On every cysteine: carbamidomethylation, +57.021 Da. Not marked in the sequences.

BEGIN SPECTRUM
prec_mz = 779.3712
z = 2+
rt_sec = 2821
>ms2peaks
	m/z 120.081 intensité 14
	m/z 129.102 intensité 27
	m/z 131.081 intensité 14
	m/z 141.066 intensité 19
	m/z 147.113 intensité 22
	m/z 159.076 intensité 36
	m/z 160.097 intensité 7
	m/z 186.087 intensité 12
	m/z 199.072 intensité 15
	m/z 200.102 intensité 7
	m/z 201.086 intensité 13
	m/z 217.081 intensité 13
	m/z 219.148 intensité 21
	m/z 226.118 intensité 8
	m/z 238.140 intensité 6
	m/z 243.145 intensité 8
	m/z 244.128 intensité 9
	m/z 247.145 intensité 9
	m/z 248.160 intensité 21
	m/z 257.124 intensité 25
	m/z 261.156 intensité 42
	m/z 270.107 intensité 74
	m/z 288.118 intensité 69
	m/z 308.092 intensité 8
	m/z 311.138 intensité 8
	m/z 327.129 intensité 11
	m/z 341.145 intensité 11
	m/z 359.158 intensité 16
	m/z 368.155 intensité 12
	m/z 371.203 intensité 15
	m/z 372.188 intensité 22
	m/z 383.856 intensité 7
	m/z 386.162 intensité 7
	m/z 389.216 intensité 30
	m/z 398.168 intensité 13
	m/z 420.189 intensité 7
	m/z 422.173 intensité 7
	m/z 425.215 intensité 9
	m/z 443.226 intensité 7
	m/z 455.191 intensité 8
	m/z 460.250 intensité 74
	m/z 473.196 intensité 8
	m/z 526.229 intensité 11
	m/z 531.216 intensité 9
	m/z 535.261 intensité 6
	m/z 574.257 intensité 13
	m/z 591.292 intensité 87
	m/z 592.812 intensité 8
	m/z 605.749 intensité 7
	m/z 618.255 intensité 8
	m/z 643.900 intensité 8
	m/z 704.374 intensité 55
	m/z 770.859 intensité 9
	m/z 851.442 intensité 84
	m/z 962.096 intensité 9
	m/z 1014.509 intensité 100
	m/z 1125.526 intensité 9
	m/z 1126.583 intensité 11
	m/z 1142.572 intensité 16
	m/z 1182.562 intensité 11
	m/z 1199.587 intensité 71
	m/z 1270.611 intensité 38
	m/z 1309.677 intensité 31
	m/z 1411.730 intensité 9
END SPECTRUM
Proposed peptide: ASEAGQYFLMAQNK
Certainty: 0.99
Molecular formula: C68H104N18O22S; Calculated monoisotopic mass: 1556.7293 Da; Error: -1.0 ppm; Bonds covered: 12 of 13; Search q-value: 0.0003; Species: Mus musculus; Observed mass: 1556.728 Da; Residues the ladder does not order: A1-S2
Peaks accounted for: 120.081 F immonium, 129.102 y1-H2O, 131.081 a2, 141.066 b2-H2O, 147.113 y1, 159.076 b2, 186.087 int GQ, 199.072 int SE-H2O, 200.102 int AQ, 201.086 int EA, 217.081 int SE, 243.145 y2-H2O, 244.128 y2-NH3, 257.124 int AGQ, 261.156 y2, 270.107 b3-H2O, 288.118 b3, 311.138 int YF, 341.145 b4-H2O, 359.158 b4, 371.203 y3-H2O, 372.188 y3-NH3, 389.216 y3, 398.168 b5-H2O, 420.189 int AGQY, 443.226 y4-NH3, 460.250 y4, 526.229 b6-H2O, 574.257 y5-NH3, 591.292 y5, 704.374 y6, 770.859 prec-NH3^2, 851.442 y7, 1014.509 y8, 1125.526 y9-NH3, 1142.572 y9, 1182.562 y10-NH3, 1199.587 y10, 1270.611 y11

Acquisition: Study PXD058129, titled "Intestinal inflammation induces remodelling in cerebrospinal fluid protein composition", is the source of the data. Origin (species): Mus musculus. CSF (20 µL) enriched with PreOmics ENRICH-iST kit, trypsin digestion, desalting; EASY-nLC 1000 C18 column, 100 min gradient, Q Exactive data-dependent acquisition, label-free. Sample conditions: material: cerebrospinal fluid; extract: ENRICH-iST bead enrichment. The peptides result from digestion with trypsin. MS instrument: Q Exactive.